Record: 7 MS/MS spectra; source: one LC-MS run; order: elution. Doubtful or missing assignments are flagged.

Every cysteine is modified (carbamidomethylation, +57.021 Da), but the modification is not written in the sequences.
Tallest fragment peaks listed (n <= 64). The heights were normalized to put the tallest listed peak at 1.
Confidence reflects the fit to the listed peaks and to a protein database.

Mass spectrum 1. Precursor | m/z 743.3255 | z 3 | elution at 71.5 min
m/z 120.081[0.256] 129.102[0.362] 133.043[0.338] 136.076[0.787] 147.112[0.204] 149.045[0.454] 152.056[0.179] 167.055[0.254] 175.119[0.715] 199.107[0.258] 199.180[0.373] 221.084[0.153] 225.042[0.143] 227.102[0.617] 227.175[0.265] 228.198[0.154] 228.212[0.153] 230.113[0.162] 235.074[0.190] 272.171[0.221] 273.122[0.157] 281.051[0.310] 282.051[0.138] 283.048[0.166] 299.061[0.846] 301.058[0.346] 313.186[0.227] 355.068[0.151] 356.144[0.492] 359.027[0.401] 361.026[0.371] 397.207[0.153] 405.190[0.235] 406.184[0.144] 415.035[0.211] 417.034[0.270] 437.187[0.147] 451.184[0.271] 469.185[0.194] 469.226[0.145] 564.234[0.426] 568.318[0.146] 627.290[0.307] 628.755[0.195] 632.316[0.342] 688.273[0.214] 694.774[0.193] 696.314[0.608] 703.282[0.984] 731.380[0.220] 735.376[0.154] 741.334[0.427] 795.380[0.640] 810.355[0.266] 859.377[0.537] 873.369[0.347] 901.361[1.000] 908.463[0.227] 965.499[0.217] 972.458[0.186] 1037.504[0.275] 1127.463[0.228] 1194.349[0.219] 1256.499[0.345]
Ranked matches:
1. M(+15.99)PRPENCPEELYNIM(+31.99)MR (possible)
2. M(+15.99)PRPENCPEELYNIMM(+31.99)R (possible)
Positional isomers that this scan does not fully resolve.
Annotation (first sequence):
- 133.043: imm(C(cam))
- 136.076: imm(Y)
- 175.119: y1
- 356.144: internal PEE
- 451.184: b7^2
- 469.185: y3
- 469.226: internal PEEL
- 564.234: b9^2
- 627.290: b5
- 628.755: b10^2
- 696.314: y5
- 741.334: b6
- 859.377: y6
- 873.369: a7
- 901.361: b7
- 972.458: y7
- 1127.463: b9
- 1256.499: b10

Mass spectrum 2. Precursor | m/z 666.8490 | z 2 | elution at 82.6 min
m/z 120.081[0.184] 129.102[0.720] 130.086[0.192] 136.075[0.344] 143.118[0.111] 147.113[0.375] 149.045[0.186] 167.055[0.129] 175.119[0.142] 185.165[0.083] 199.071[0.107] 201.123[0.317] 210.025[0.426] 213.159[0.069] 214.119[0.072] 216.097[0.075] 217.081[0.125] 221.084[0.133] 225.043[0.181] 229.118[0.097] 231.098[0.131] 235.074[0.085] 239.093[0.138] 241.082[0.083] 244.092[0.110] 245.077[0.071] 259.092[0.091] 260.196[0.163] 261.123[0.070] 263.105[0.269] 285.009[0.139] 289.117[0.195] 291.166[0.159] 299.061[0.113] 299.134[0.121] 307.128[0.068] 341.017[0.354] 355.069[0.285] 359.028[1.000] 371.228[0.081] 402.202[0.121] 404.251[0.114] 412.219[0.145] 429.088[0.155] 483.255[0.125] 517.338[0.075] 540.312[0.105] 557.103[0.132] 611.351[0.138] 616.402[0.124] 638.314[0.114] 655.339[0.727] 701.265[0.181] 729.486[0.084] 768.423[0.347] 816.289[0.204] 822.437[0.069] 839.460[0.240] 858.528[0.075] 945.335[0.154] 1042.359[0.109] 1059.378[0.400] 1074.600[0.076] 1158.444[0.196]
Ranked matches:
1. EESEQ(+0.98)IVLIGSK (probable)
Calculated monoisotopic mass: 1331.6820 Da
Precursor error: +1.1 ppm
Share of listed intensity explained: 19%
Annotation:
- 129.102: y1-H2O
- 130.086: y1-NH3
- 147.113: y1
- 231.098: a2
- 241.082: b2-H2O
- 259.092: b2
- 291.166: y3
- 404.251: y4
- 517.338: y5
- 616.402: y6
- 729.486: y7
- 858.528: y8
- 1074.600: y10

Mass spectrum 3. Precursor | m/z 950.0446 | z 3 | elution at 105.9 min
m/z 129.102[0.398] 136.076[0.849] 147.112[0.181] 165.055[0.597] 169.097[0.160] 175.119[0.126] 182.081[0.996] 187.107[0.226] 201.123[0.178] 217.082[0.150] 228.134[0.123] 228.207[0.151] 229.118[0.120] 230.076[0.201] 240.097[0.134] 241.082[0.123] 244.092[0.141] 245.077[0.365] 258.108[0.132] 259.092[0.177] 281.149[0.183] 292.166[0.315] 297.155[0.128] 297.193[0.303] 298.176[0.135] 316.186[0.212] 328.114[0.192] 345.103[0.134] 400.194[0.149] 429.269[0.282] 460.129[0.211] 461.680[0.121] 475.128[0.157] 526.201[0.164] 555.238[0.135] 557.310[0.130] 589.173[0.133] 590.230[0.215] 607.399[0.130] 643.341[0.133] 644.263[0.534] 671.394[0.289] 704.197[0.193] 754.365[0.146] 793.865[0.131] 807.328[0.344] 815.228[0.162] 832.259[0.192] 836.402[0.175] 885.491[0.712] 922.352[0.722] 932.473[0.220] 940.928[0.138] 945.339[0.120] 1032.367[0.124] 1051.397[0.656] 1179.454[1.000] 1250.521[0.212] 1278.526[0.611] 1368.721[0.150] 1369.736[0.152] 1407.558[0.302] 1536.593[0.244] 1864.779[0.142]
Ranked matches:
1. RQDEDYDEQVEESLQDEDDNDVY (confident)
Calculated monoisotopic mass: 2847.1115 Da
Precursor error: +0.2 ppm
Share of listed intensity explained: 57%
Annotation:
- 136.076: imm(Y)
- 182.081: y1
- 201.123: internal SL
- 217.082: internal ES
- 228.134: internal QV
- 229.118: internal VE
- 230.076: internal DN
- 240.097: internal EQ-H2O
- 241.082: internal EE-H2O
- 244.092: internal QD
- 245.077: internal DE
- 258.108: internal EQ
- 259.092: internal EE
- 281.149: y2
- 345.103: internal DDN
- 400.194: b3
- 460.129: internal DDND
- 461.680: b7^2
- 475.128: internal DEDD
- 526.201: b8^2
- 590.230: b9^2
- 644.263: b5
- 807.328: b6
- 922.352: b7
- 1051.397: b8
- 1179.454: b9
- 1250.521: a10
- 1278.526: b10
- 1407.558: b11
- 1864.779: b15

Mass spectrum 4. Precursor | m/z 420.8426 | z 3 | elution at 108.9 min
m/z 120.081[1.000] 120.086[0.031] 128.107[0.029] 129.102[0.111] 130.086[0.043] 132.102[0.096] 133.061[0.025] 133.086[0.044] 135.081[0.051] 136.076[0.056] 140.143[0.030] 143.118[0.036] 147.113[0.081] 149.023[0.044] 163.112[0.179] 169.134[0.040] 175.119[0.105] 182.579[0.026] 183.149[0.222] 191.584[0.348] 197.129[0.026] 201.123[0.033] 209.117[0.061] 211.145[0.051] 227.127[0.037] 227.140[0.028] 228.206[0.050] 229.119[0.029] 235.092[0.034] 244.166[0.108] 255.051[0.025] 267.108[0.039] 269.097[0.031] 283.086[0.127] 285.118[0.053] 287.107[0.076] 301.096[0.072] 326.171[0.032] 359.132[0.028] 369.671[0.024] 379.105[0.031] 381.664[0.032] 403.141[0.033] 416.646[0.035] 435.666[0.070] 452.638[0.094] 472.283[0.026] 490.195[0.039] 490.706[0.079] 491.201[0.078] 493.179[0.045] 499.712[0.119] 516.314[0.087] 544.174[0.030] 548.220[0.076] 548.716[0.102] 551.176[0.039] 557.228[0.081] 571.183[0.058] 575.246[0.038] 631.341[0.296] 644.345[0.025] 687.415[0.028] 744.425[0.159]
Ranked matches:
1. FDMELDDLPK with a calcium ion in place of two protons (+37.947 Da) (unlocalised) (probable)
Annotation:
- 120.081: imm(F)
- 129.102: y1-H2O
- 130.086: y1-NH3
- 147.113: y1
- 227.140: y2-NH3
- 244.166: y2
- 326.171: internal DLP
- 369.671: y6^2
- 490.706: y8-H2O^2
- 491.201: y8-NH3^2
- 499.712: y8^2
- 548.220: y9-H2O^2
- 548.716: y9-NH3^2
- 557.228: y9^2

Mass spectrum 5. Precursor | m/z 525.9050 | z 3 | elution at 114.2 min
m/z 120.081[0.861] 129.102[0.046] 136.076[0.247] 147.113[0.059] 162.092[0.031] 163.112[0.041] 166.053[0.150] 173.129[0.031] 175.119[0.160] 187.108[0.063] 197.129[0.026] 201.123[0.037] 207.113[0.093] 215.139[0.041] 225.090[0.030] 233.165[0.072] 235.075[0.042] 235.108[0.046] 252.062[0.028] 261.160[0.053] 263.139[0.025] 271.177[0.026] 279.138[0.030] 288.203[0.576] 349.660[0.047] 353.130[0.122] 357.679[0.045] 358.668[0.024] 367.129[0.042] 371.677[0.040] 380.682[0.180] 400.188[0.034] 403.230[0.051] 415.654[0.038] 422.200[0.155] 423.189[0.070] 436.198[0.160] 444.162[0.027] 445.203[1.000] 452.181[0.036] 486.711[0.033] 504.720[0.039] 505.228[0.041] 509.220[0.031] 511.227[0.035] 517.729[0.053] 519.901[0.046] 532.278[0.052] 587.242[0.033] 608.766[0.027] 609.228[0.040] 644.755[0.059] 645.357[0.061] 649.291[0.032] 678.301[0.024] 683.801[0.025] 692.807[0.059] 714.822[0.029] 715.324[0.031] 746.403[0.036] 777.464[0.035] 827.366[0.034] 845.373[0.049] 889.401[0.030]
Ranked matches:
1. FSFSPEPTLEDIR + a calcium ion in place of two protons (+37.947 Da) (site open) (probable)
Annotation:
- 120.081: imm(F)
- 175.119: y1
- 207.113: a2
- 235.108: b2
- 271.177: y2-NH3
- 288.203: y2
- 403.230: y3
- 519.901: parent-H2O^3
- 532.278: y4
- 645.357: y5
- 714.822: y12^2
- 715.324: y12^2 M+1
- 746.403: y6

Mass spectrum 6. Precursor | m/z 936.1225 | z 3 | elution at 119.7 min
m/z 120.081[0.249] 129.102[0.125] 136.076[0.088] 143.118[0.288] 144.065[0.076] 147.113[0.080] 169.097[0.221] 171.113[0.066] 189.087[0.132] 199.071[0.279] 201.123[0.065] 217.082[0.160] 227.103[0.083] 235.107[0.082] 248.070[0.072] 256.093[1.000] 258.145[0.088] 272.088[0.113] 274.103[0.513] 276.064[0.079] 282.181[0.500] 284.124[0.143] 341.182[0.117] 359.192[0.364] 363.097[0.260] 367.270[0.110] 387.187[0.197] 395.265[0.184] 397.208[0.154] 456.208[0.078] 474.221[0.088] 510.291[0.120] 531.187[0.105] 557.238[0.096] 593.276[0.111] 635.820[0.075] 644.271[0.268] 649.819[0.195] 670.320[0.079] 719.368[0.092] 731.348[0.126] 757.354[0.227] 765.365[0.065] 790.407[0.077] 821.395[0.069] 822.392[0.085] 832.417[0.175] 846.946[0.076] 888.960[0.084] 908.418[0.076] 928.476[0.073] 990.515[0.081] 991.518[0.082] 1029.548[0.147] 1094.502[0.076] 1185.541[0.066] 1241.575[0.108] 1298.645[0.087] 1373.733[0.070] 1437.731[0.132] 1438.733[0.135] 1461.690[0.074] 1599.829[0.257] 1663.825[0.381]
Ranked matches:
1. DTGISCDPALLPEPNHVM(+15.99)LNHLYAL (probable)
Calculated monoisotopic mass: 2805.3466 Da
Precursor error: -0.3 ppm
Share of listed intensity explained: 59%
Annotation:
- 136.076: imm(Y)
- 189.087: a2
- 199.071: b2-H2O
- 217.082: b2
- 256.093: b3-H2O
- 258.145: internal GIS
- 274.103: b3
- 282.181: internal PAL
- 284.124: internal DPA
- 359.192: a4
- 363.097: internal SCD
- 387.187: b4
- 395.265: internal PALL
- 397.208: internal DPAL
- 456.208: b5-H2O
- 474.221: b5
- 719.368: y12^2
- 832.417: y14^2
- 888.960: y15^2
- 990.515: y8
- 991.518: y8 M+1
- 1029.548: y18^2
- 1373.733: y12-CH4SO
- 1437.731: y12
- 1438.733: y12 M+1
- 1599.829: y14-CH4SO
- 1663.825: y14

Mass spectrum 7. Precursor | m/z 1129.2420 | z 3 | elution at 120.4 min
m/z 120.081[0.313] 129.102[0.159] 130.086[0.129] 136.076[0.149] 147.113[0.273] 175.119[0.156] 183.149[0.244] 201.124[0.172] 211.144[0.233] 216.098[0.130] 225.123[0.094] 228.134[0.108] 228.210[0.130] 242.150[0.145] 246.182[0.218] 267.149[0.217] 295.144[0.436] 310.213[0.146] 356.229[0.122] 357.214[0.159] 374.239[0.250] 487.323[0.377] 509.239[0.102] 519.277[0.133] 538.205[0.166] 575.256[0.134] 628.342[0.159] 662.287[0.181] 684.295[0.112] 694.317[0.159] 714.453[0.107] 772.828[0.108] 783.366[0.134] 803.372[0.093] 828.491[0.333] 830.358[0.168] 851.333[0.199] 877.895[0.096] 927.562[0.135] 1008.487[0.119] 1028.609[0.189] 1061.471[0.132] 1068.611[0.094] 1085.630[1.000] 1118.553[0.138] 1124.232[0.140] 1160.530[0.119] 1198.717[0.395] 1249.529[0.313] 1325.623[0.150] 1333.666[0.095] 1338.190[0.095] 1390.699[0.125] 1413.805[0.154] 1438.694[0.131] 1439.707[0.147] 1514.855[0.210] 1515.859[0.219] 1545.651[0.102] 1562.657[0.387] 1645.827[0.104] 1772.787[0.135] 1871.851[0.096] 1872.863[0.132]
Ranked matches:
1. FFVDGQW(+15.99)THDPSEPIVTSQLGTVNNIIQVK (likely)
Annotation:
- 120.081: imm(F)
- 129.102: y1-H2O
- 130.086: y1-NH3
- 147.113: y1
- 183.149: internal PI-CO
- 201.124: internal VT
- 211.144: internal PI
- 216.098: internal SQ
- 228.134: internal NI
- 242.150: internal QL
- 246.182: y2
- 267.149: a2
- 295.144: b2
- 310.213: internal PIV
- 356.229: y3-H2O
- 357.214: y3-NH3
- 374.239: y3
- 487.323: y4
- 509.239: b4
- 694.317: b6
- 714.453: y6
- 772.828: b13-H2O^2
- 828.491: y7
- 830.358: b14^2
- 877.895: b15-H2O^2
- 927.562: y8
- 1028.609: y9
- 1068.611: y10-NH3
- 1085.630: y10
- 1198.717: y11
- 1249.529: b10
- 1338.190: y24-NH3^2
- 1413.805: y13
- 1514.855: y14
- 1515.859: y14 M+1
- 1562.657: b13
- 1772.787: b15
- 1871.851: b16
- 1872.863: b16 M+1

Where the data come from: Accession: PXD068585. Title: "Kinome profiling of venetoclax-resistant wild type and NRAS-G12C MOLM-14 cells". Taxon: Homo sapiens. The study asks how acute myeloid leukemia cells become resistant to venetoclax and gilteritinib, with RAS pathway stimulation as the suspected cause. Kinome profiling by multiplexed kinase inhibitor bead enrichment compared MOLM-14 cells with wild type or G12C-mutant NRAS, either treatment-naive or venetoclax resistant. The sample: strain: MOLM-14; material: cells; genotype: NRAS G12C; extract: multiplexed kinase inhibitor bead enrichment. The protease used was trypsin. The mass spectrometer used was Q Exactive HF, with HCD as the fragmentation method.